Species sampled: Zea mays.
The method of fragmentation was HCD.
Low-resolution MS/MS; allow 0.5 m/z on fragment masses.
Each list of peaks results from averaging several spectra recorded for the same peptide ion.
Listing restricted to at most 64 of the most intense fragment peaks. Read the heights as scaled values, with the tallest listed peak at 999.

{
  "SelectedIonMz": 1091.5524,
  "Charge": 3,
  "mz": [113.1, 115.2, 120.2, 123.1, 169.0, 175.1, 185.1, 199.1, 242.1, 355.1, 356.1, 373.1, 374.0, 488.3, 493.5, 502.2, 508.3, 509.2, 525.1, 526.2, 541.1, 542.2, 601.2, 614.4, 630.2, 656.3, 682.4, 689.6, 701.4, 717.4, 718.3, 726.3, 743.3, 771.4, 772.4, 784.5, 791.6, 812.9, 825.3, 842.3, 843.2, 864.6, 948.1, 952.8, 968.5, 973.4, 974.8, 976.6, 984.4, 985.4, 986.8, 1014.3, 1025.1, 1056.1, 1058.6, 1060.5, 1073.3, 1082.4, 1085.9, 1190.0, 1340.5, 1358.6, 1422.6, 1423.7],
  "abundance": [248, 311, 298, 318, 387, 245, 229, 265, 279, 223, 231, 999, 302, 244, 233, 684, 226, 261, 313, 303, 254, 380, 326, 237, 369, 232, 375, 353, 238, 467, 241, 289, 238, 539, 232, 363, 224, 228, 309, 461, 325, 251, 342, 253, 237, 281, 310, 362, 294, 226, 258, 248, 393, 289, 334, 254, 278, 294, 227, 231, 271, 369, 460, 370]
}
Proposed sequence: NSSQAAALVAAVLQGDAGLIGSAM[+15.9949]SSDGIVEPTR 0.90
PTMs: oxidation on M24; Order taken from the database: N1-A5, V12-Q14, G15-A17, G21-M24, S26-D27, G28-I29, P32-T33
Interpreted peaks:
- y1, 175.1
- y3-H2O, 355.1
- y3-NH3, 356.1
- y3, 373.1
- y3 M+1, 374.0
- b5, 488.3
- y4, 502.2
- b6-NH3 or b12++, 542.2
- y5, 601.2
- b7, 630.2
- b8-NH3, 726.3
- b8, 743.3
- y7, 771.4
- y7 M+1, 772.4
- b17++, 784.5
- b18++, 812.9
- b9-NH3 or y16++, 825.3
- b9, 842.3
- y9, 973.4
- y20++, 974.8
- b11, 984.4
- b11 M+1, 985.4
- y10, 1060.5
- y14, 1422.6
- y14 M+1, 1423.7